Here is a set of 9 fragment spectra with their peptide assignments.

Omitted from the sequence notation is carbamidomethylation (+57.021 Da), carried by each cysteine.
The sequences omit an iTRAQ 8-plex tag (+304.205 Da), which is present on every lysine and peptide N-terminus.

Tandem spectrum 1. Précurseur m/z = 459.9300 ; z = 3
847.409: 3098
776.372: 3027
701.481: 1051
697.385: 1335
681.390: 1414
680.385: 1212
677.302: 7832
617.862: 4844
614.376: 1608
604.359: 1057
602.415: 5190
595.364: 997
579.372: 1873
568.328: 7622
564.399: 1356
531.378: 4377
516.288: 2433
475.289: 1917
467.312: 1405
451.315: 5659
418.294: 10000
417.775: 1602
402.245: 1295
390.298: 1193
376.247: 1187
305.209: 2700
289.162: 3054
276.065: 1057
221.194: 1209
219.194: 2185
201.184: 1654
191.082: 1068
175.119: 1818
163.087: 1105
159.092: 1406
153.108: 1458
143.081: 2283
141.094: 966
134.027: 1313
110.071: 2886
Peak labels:
- y1, 175.119
- y3, 289.162
- y4, 402.245
- y6, 677.302
- y7, 776.372
- y8, 847.409
- b1, 418.294
- b2, 531.378
- b3, 602.415
- b4, 701.481
- a1, 390.298
- internal CN(deam), 276.065
Sequences that fit:
1. IIAVCN(deam)IGGR (prob. 0.99)
PTMs: deamidation on N6 | Formula: C52[13C]7H104N17[15N]O17S | Calculated mass: 1376.7753 Da | Neutral mass: 1376.768 Da

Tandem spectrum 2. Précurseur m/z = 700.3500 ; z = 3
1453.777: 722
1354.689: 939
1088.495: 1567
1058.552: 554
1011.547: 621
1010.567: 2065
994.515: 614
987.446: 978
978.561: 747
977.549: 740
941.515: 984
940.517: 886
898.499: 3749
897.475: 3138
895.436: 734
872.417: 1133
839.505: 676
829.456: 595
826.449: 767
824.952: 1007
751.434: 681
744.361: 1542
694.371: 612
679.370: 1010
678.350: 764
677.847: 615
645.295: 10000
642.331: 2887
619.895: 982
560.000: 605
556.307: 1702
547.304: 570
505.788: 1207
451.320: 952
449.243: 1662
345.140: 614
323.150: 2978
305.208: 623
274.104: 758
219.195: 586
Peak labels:
- y6, 645.295
- y6 2+, 323.150
- y7, 744.361
- y9, 872.417
- y10, 987.446
- y11, 1088.495
- b3, 679.370
- b4, 826.449
- b5, 897.475
- b6, 1010.567
- b10, 1354.689
- b11, 1453.777
- internal TDG, 274.104
- internal TDGA, 345.140
Sequences that fit:
1. TLCFAITDGAVPSNDGR at M+1 (prob. 0.99)
PTMs: only the fixed ones | Formula: C82[13C]7H144N25[15N]O30S | Calculated mass: 2097.0468 Da | Neutral mass: 2098.028 Da (M+1 peak)

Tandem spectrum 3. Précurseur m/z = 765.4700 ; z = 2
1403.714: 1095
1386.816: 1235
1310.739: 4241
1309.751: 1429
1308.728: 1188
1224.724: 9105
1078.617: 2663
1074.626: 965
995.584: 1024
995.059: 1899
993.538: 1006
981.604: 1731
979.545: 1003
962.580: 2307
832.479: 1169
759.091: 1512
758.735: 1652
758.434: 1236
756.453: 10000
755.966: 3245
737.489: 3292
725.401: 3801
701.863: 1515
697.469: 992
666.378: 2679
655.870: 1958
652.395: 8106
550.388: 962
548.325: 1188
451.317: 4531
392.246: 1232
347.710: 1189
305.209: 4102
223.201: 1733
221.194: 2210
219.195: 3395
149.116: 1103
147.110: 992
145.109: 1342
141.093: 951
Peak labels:
- y1, 451.317
- y2, 550.388
- y6, 981.604
- b1, 392.246
- b3, 548.325
- b6, 832.479
- b7, 979.545
- b8, 1078.617
- parent-H2O 2+, 755.966
- parent-NH3 2+, 756.453
- whole tag, 305.209
Sequences that fit:
1. SGVGNIFVK at M+1 (prob. 0.98)
PTMs: only the fixed ones | Formula: C56[13C]14H117N17[15N]2O18 | Calculated mass: 1527.9234 Da | Neutral mass: 1528.925 Da (M+1 peak)

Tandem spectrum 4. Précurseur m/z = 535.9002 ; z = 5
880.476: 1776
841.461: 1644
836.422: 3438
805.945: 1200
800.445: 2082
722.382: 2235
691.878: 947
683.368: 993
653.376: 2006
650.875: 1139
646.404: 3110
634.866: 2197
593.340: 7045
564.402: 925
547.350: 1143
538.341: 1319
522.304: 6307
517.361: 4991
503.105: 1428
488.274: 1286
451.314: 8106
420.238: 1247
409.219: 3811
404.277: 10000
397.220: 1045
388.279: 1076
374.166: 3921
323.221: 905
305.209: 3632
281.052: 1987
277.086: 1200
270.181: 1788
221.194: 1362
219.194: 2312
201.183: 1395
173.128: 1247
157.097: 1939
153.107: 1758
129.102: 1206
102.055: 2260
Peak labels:
- y3, 409.219
- y4, 522.304
- y5, 593.340
- y6, 722.382
- y7, 836.422
- y8 2+, 634.866
- y9 2+, 691.878
- y11 2+, 805.945
- y12 2+, 841.461
- b1, 404.277
- b2, 517.361
- b3, 646.404
- b5, 880.476
- y9-NH3 2+, 683.368
- internal EM(ox), 277.086
- internal NK, 547.350
- imm. E, 102.055
Sequences that fit:
1. VIEM(ox)SLADLNKNEALAYR at M+1 (prob. 0.99)
PTMs: oxidation on M4 | Formula: C103[13C]14H196N30[15N]2O36S | Calculated mass: 2673.4621 Da | Neutral mass: 2674.465 Da (M+1 peak)

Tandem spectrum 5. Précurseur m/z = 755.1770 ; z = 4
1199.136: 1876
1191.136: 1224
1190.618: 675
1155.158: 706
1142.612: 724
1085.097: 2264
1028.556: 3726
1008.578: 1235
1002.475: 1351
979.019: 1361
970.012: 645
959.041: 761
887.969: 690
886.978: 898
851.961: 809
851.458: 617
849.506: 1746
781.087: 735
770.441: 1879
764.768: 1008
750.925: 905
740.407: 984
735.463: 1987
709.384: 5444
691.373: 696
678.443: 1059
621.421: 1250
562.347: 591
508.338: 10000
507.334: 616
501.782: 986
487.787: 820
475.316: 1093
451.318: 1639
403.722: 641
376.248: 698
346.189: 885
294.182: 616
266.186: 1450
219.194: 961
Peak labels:
- y1, 451.318
- y2, 508.338
- y3, 621.421
- y4, 678.443
- y5, 735.463
- y6, 849.506
- y16 2+, 959.041
- y17 2+, 1008.578
- y20 2+, 1155.158
- y20 3+, 770.441
- b1, 376.248
- b2, 475.316
- b3, 562.347
- b4, 709.384
- b13 2+, 851.458
- b14 2+, 886.978
- b16 2+, 979.019
- b17 2+, 1028.556
- b18 2+, 1085.097
- b21 2+, 1199.136
- b4-H2O, 691.373
- b16-H2O 2+, 970.012
- b21-NH3 2+, 1190.618
- parent-NH3 4+, 750.925
- internal PPV, 294.182
- b13 2+ isotope, 851.961
Sequences that fit:
1. AVSM(ox)PPVVDESLRAPSVLNGGLGK (prob. 0.99)
PTMs: oxidation on M4 | Formula: C118[13C]14H225N35[15N]2O40S | Calculated mass: 3016.6841 Da | Neutral mass: 3016.679 Da | Peptide ends: one end was not made by the enzyme

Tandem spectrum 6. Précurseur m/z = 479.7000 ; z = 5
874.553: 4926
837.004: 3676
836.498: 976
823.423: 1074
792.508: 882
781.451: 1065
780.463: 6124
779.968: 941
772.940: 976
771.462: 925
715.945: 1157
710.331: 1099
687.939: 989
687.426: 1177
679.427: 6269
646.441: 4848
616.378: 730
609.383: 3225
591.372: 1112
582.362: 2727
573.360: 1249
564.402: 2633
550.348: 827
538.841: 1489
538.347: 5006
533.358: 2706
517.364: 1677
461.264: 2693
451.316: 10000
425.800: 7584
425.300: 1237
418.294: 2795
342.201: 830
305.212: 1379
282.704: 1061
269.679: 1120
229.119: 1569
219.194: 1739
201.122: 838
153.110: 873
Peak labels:
- y1, 451.316
- y2, 538.347
- y2 2+, 269.679
- y3, 609.383
- y9 2+, 616.378
- y12 2+, 772.940
- b1, 418.294
- b2 2+, 425.800
- b4 2+, 538.841
- b5 2+, 582.362
- b7 2+, 687.426
- b8 2+, 715.945
- b9 2+, 780.463
- b10 2+, 837.004
- y3-H2O, 591.372
- b5-H2O 2+, 573.360
- b9-H2O 2+, 771.462
- whole tag, 305.212
Sequences that fit:
1. IKPESPLGQ(deam)LLASK (prob. 0.95)
PTMs: deamidation on Q9 | Formula: C88[13C]21H188N25[15N]3O30 | Calculated mass: 2393.4662 Da | Neutral mass: 2393.464 Da

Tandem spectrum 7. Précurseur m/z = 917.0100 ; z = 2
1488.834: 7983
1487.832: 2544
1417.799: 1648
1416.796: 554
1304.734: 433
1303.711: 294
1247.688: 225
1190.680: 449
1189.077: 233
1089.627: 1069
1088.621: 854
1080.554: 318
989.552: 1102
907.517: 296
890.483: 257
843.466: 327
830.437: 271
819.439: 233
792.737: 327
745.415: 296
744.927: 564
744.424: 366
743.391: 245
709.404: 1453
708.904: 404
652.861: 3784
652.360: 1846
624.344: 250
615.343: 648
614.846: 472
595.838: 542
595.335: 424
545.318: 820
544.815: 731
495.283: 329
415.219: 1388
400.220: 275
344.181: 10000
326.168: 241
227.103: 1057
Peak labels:
- y3, 344.181
- y4, 415.219
- y8, 743.391
- b6, 890.483
- b7, 989.552
- b8, 1088.621
- b11, 1303.711
- b12, 1416.796
- b13, 1487.832
- y3-H2O, 326.168
- b8 isotope, 1089.627
- b12 isotope, 1417.799
- b13 isotope, 1488.834
Sequences that fit:
1. SQDIAAVVTGGLAPEV at M+2 (prob. 0.90)
PTMs: only the fixed ones | Formula: C73[13C]7H135N20[15N]O27 | Calculated mass: 1830.0041 Da | Neutral mass: 1832.005 Da (M+2 peak)

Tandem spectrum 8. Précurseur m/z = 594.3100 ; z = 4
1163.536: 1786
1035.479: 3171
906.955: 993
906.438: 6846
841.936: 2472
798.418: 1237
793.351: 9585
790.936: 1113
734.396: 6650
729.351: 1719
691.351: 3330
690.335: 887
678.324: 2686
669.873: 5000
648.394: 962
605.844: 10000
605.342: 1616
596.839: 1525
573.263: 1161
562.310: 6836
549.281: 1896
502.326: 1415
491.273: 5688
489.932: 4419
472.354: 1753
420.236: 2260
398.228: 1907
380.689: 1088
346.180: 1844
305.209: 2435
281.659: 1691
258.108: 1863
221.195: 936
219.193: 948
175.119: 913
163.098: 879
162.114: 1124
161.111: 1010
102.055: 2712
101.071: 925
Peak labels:
- y1, 175.119
- y4, 549.281
- y5, 678.324
- y6, 793.351
- y7, 906.438
- y8, 1035.479
- y9, 1163.536
- y10 2+, 798.418
- y11 2+, 841.936
- b1, 420.236
- b2, 491.273
- b3, 562.310
- b4, 691.351
- b6 2+, 605.844
- b7 2+, 669.873
- b8 2+, 734.396
- b9 2+, 790.936
- y6-CH4SO, 729.351
- y9-H2O 2+, 573.263
- b6-H2O 2+, 596.839
- internal QE, 258.108
- internal SKQ, 648.394
- imm. Q, 101.071
- imm. E, 102.055
- whole tag, 305.209
Sequences that fit:
1. DAAESKQELDENM(ox)IR at M+1 (prob. 0.99)
PTMs: oxidation on M13 | Formula: C84[13C]14H165N27[15N]2O36S | Calculated mass: 2372.2103 Da | Neutral mass: 2373.211 Da (M+1 peak)

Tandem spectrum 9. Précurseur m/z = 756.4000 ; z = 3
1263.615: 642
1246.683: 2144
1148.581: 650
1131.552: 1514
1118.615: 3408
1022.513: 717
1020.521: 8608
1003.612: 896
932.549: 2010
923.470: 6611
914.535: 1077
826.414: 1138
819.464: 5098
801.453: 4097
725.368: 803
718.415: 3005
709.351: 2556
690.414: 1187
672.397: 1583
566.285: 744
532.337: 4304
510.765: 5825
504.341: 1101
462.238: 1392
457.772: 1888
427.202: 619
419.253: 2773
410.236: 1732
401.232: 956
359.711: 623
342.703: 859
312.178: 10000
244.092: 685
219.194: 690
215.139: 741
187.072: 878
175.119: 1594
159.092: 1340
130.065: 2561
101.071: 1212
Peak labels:
- y1, 175.119
- y2, 312.178
- y3, 427.202
- y6, 725.368
- y7, 826.414
- y8, 923.470
- y8 2+, 462.238
- y9, 1020.521
- y9 2+, 510.765
- y10, 1148.581
- y11, 1263.615
- b1, 419.253
- b2, 532.337
- b3, 718.415
- b4, 819.464
- b5, 932.549
- b7, 1118.615
- b8, 1246.683
- y10-NH3, 1131.552
- y10-NH3 2+, 566.285
- b4-H2O, 801.453
- b5-H2O, 914.535
- a2, 504.341
- internal AD, 187.072
- internal TI, 215.139
- internal DQ, 244.092
- imm. Q, 101.071
- imm. W, 159.092
Sequences that fit:
1. NIWTIADQPPTNALDHR at M+1 (prob. 0.99)
PTMs: only the fixed ones | Formula: C93[13C]7H156N29[15N]O30 | Calculated mass: 2265.1809 Da | Neutral mass: 2266.178 Da (M+1 peak)

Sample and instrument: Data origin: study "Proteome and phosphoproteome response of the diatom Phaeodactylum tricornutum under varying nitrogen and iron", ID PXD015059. Sample origin: Phaeodactylum tricornutum. Trypsin digestion, iTRAQ 8-plex labelling, fractionation, IMAC phosphopeptide enrichment for phospho runs, LC-MS/MS on LTQ Orbitrap Velos or Velos Pro. Digested with trypsin. Spectra from LTQ Orbitrap Velos.